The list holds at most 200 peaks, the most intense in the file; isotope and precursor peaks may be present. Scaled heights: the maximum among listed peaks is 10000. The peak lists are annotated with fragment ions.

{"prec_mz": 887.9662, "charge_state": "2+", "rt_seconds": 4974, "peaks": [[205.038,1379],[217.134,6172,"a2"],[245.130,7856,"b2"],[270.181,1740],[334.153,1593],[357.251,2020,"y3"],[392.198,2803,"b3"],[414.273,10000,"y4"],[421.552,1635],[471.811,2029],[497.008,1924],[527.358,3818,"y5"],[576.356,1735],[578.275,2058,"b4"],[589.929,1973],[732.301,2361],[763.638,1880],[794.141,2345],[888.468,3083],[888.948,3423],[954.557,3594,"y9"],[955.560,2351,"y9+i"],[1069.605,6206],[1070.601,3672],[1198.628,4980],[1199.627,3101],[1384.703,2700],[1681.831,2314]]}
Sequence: FPFWENGEQLIGPLK (confident, 99%)
Chemical formula: C86H123N19O22 | Monoisotopic mass: 1773.9090 Da | Error: +5.0 ppm | Share of listed intensity explained: 45% | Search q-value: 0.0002 | From protein: Arylphorin (LOC113516268, Q24995) | Residues: 245-259 | Protein's organism: Galleria mellonella | Residues whose order the peaks leave open: F1-P2, E5-N6, G7-L10, P13-K15

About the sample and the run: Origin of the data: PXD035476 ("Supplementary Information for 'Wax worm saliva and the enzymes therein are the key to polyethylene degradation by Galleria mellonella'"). Sample from Galleria mellonella. Experimental condition: material: saliva; time: larva; medium: beeswax. The protein sample was treated with trypsin for digestion. The data come from Q Exactive HF.